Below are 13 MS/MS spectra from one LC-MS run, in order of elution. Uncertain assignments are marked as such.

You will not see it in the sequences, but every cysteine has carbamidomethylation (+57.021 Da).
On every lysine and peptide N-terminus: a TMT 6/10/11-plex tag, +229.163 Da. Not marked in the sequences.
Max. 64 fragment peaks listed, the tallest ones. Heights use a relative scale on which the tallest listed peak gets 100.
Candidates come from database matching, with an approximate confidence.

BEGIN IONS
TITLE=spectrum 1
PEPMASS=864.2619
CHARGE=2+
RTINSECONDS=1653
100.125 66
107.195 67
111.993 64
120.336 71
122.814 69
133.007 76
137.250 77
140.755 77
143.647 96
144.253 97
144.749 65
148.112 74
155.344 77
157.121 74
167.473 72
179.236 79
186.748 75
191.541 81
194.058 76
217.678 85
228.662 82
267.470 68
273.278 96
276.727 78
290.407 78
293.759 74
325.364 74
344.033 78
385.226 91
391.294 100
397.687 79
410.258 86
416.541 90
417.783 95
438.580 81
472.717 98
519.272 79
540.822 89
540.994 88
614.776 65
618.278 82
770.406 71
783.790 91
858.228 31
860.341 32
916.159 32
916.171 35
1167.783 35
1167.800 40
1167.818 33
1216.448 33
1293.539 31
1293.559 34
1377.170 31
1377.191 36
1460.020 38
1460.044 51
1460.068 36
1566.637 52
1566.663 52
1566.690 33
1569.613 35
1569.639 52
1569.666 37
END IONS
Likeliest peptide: unknown

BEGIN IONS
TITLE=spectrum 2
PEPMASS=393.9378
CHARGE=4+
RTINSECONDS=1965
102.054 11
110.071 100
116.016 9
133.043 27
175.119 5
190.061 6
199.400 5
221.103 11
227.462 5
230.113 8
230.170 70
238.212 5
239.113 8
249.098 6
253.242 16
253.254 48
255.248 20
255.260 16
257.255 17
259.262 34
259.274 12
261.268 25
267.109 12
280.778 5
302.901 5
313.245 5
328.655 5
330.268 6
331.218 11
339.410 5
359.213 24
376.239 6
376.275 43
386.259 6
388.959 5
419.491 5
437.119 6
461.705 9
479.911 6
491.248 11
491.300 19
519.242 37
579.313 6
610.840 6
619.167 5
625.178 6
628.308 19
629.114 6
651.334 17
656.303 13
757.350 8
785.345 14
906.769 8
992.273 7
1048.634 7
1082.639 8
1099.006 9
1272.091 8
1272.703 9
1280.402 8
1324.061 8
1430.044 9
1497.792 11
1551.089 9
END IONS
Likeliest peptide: ECHEHCDK (98%)
Calculated monoisotopic mass: 1571.7226 Da; Mass error: -0.3 ppm; Residues whose order the peaks leave open: none
Marked peaks:
- E immonium, 102.054
- H immonium, 110.071
- C(cam) immonium, 133.043
- y5 4+, 230.113
- tag ion, 230.170
- b3 2+, 328.655
- a1, 331.218
- b1, 359.213
- y1, 376.275
- b5 2+, 461.705
- a2, 491.248
- y2, 491.300
- b2, 519.242
- a3, 628.308
- y3, 651.334
- b3, 656.303
- a4, 757.350
- b4, 785.345

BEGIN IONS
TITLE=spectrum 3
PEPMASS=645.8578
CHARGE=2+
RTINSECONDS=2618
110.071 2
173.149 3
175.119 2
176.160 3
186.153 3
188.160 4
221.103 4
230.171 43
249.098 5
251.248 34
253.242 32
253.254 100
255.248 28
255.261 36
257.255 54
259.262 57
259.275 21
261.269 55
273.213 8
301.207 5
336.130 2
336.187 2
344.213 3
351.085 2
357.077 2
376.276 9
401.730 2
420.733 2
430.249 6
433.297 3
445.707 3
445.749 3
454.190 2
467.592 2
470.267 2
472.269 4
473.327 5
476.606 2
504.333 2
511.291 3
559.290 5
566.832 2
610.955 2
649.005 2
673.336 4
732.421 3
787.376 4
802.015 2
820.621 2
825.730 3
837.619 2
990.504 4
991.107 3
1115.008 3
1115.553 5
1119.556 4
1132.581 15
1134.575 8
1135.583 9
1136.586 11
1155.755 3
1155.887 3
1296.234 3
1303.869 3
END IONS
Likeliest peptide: AEENNQK (80%)
Marked peaks:
- tag ion, 230.171
- a1, 273.213
- b1, 301.207
- y1, 376.276
- b2, 430.249
- y2, 504.333
- b3, 559.290
- b4, 673.336
- y4, 732.421
- b5, 787.376
- y6, 990.504

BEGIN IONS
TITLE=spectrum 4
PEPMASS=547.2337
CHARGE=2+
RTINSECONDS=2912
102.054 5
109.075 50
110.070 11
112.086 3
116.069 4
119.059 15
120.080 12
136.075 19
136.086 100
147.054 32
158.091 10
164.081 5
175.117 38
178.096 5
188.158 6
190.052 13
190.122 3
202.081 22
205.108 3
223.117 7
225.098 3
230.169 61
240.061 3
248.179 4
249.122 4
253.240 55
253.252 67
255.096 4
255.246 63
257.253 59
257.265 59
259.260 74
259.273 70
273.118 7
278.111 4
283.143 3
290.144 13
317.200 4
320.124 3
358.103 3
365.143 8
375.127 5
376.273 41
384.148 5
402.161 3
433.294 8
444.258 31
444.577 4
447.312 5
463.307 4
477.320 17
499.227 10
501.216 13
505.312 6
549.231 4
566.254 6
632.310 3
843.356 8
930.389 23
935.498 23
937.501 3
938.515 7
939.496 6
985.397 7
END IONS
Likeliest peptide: no reliable match

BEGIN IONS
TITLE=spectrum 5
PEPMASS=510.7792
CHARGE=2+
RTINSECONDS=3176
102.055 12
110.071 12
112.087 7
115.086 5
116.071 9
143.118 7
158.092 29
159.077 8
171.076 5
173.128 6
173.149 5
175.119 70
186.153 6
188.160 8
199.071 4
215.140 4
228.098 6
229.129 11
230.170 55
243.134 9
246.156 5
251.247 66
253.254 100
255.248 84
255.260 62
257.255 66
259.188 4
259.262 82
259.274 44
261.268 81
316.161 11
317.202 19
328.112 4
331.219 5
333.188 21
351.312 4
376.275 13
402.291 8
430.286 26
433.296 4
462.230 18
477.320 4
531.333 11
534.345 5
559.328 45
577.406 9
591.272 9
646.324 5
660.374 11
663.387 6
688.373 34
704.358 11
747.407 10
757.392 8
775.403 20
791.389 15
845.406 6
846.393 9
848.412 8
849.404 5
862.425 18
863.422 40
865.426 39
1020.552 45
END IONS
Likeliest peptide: SLEESAR (90%)
Calculated monoisotopic mass: 1019.5450 Da; Mass error: -1.2 ppm; Residues whose order the peaks leave open: none
Marked peaks:
- E immonium, 102.055
- R-NH3 immonium, 112.087
- y1-NH3, 158.092
- y1, 175.119
- y2-NH3, 229.129
- tag ion, 230.170
- y2, 246.156
- y3-NH3, 316.161
- b1, 317.202
- y3, 333.188
- a2, 402.291
- b2, 430.286
- y4, 462.230
- a3, 531.333
- b3, 559.328
- y5, 591.272
- a4, 660.374
- b4, 688.373
- y6, 704.358
- a5, 747.407
- b5-H2O, 757.392
- b5, 775.403
- p, 1020.552

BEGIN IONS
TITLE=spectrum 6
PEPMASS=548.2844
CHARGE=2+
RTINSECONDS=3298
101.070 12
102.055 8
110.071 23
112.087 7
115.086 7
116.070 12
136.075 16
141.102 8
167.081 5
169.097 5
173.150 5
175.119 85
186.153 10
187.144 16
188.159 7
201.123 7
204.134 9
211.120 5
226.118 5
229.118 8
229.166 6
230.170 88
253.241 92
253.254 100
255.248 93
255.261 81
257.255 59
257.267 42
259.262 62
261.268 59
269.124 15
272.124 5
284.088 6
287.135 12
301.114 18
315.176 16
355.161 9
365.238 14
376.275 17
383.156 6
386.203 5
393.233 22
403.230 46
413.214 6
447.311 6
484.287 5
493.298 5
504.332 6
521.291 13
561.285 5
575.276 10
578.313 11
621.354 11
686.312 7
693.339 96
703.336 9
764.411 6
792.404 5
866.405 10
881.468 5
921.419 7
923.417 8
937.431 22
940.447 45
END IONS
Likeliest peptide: YQGDVER (85%)
Calculated monoisotopic mass: 1094.5559 Da; Mass error: -1.5 ppm; Residues whose order the peaks leave open: none
Marked peaks:
- Q immonium, 101.070
- E immonium, 102.055
- R-NH3 immonium, 112.087
- Y immonium, 136.075
- y1, 175.119
- tag ion, 230.170
- internal-GDV, 272.124
- y2-NH3, 287.135
- internal-QGD, 301.114
- a1, 365.238
- y3-NH3, 386.203
- b1, 393.233
- y3, 403.230
- a2, 493.298
- b2, 521.291
- b3-NH3, 561.285
- y5, 575.276
- b3, 578.313
- y6-NH3, 686.312
- b4, 693.339
- y6, 703.336
- a5, 764.411
- b5, 792.404

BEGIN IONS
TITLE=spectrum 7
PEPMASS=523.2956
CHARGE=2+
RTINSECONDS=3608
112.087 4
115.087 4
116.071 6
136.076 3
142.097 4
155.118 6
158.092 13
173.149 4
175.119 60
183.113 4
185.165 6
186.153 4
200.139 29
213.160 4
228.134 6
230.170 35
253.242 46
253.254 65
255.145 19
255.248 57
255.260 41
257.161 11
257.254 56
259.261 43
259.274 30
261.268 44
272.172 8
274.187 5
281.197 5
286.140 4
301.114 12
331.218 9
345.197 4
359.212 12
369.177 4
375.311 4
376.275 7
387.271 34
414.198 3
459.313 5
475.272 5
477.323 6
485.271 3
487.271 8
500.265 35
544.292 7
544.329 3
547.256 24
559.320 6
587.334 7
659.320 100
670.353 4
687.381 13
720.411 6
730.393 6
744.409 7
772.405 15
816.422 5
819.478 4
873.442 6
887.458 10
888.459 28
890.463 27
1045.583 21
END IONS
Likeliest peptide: EQGDLVR (85%)
Calculated monoisotopic mass: 1044.5767 Da; Mass error: -0.0 ppm; Residues whose order the peaks leave open: none
Marked peaks:
- R-NH3 immonium, 112.087
- y1-NH3, 158.092
- y1, 175.119
- tag ion, 230.170
- y2-NH3, 257.161
- y2, 274.187
- internal-GDL, 286.140
- internal-QGD, 301.114
- a1, 331.218
- b1, 359.212
- y3, 387.271
- internal-QGDL, 414.198
- y4-NH3, 485.271
- b2, 487.271
- b3, 544.292
- y5, 559.320
- b4, 659.320
- y6-NH3, 670.353
- y6, 687.381
- a5, 744.409
- b5, 772.405
- p, 1045.583

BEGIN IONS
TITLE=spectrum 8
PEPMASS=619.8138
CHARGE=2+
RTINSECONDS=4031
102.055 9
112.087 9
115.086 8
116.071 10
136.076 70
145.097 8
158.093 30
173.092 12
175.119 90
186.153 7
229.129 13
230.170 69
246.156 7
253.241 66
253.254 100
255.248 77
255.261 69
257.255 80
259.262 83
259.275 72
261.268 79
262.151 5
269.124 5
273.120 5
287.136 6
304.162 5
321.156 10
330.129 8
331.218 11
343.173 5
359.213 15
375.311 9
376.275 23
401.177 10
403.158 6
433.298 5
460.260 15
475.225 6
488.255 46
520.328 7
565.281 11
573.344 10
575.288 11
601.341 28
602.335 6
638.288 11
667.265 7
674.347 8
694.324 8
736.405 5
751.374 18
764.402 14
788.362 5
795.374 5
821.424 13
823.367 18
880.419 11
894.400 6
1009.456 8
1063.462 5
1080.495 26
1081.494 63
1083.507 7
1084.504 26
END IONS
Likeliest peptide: EEIYGNER (95%)
Calculated monoisotopic mass: 1237.6142 Da; Mass error: -0.9 ppm; Residues whose order the peaks leave open: none
Marked peaks:
- E immonium, 102.055
- R-NH3 immonium, 112.087
- Y immonium, 136.076
- y1-NH3, 158.093
- y1, 175.119
- tag ion, 230.170
- y2-NH3, 287.136
- y2, 304.162
- a1, 331.218
- b1, 359.213
- y3-NH3, 401.177
- a2, 460.260
- y4, 475.225
- b2, 488.255
- a3, 573.344
- b3, 601.341
- y5, 638.288
- a4, 736.405
- y6, 751.374
- b4, 764.402
- b5, 821.424
- y7, 880.419

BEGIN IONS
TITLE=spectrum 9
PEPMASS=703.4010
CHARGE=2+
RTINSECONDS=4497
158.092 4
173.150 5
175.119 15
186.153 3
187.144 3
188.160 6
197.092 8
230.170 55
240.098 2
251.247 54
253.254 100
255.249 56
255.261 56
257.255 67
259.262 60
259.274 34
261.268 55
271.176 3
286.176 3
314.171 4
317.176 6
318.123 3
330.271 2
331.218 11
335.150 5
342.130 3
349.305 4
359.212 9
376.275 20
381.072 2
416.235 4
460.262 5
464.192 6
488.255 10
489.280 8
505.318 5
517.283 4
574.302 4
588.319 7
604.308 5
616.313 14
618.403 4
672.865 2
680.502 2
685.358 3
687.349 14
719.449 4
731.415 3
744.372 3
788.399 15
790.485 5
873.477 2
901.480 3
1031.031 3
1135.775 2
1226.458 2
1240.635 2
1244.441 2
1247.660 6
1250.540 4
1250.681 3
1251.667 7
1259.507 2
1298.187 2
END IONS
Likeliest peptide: EEQATIEK (95%)
Calculated monoisotopic mass: 1404.7866 Da; Mass error: +0.6 ppm; Residues whose order the peaks leave open: none
Marked peaks:
- tag ion, 230.170
- a1, 331.218
- b1, 359.212
- y1, 376.275
- a2, 460.262
- b2, 488.255
- y2, 505.318
- a3, 588.319
- b3, 616.313
- y3, 618.403
- b4, 687.349
- y4, 719.449
- b5, 788.399
- y5, 790.485
- b6, 901.480

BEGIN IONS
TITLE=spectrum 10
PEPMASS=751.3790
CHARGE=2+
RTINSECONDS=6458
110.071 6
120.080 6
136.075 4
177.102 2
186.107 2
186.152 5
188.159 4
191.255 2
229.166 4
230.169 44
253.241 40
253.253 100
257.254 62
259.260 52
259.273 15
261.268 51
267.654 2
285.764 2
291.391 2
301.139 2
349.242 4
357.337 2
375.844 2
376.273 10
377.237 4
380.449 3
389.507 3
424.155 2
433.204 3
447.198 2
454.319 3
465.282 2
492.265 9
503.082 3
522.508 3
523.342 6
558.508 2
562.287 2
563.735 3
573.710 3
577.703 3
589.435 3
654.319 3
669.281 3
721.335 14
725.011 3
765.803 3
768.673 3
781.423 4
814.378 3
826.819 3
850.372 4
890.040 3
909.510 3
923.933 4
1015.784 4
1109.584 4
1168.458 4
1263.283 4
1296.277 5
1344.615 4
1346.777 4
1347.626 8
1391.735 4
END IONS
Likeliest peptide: FDNDEEFK (80%)
Marked peaks:
- F immonium, 120.080
- tag ion, 230.169
- a1, 349.242
- y1, 376.273
- b1, 377.237
- b2, 492.265
- y2, 523.342
- b4, 721.335
- y4, 781.423
- b5, 850.372

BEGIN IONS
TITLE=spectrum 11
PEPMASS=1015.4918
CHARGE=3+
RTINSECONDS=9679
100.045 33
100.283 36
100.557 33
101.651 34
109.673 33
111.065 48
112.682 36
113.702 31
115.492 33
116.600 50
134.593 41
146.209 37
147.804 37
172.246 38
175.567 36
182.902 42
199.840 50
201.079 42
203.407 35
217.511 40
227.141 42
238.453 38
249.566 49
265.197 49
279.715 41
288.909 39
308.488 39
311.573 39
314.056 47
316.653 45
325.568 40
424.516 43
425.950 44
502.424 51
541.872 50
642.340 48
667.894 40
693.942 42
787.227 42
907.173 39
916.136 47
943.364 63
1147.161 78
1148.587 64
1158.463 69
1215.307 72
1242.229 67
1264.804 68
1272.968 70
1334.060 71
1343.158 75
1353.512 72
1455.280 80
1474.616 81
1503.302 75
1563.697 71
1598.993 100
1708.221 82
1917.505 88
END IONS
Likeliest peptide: unassigned

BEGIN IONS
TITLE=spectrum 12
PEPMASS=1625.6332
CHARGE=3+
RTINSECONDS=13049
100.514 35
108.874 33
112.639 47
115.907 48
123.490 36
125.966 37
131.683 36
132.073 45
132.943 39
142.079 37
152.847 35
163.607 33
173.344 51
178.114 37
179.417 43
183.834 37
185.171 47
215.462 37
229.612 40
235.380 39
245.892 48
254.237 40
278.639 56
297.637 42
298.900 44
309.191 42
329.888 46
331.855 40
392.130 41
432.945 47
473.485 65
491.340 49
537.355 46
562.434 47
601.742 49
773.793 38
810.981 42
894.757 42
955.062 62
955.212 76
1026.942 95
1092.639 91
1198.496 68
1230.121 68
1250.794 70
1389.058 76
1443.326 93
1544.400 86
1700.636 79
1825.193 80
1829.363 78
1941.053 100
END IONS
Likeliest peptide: YGKKSYPSWAIGVGWIIAIVPLIMIPAGIVQSFLAAK (60%); alternatively PLMESSKTSEKPQVKPLKTSDM(+15.99)PPVKPFK (10%)
More than one sequence is compatible with the scan.
Marked peaks, taking the likeliest candidate:
- b22 2+, 1544.400

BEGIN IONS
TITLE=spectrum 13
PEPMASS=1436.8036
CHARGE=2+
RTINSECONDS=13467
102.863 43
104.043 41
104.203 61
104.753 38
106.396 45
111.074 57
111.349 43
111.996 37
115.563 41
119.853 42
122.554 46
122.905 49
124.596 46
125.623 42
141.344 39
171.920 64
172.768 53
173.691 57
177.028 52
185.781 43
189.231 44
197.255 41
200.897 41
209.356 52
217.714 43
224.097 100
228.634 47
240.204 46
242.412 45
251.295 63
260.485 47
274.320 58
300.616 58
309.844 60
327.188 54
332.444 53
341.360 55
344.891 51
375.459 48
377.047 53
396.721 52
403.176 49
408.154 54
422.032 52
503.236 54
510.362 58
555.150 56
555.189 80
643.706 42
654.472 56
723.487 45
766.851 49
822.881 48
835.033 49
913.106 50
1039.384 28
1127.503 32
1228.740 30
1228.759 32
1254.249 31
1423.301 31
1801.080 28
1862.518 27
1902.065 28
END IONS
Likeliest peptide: no confident match

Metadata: The sample was taken from Mytilus galloprovincialis. Experimental condition: material: oocytes; multiplexed conditions: seawater control, DMSO 1.5 M, ethylene glycol 1.5 M, each cryoprotectant with flash freezing or monitored slow freezing; fraction: 1. The proteins underwent trypsin digestion. Instrument: LTQ Orbitrap Elite.